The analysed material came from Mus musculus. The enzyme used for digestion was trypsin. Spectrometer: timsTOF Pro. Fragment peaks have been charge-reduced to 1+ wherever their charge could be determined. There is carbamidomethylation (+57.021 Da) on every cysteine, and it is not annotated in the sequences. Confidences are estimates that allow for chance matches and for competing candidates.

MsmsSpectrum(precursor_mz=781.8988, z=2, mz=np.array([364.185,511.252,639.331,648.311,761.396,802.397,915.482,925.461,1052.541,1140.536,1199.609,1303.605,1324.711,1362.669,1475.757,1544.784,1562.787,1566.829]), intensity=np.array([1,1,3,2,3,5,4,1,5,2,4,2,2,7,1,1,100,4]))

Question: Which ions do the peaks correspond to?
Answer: y5 (639.331), y6 +Y (802.397), y7 +L (915.482), y8 +H (1052.541), y9 +F (1199.609), y10 +Y (1362.669), y11 +L (1475.757), b3 +SLY (364.185), b4 +F (511.252), b5 +H (648.311), b6 +L (761.396), b9 +YSE (1140.536), b10 +Y (1303.605), prec (1562.787)

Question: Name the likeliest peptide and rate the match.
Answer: SLYFHLYSEYIK
Probability correct: 99%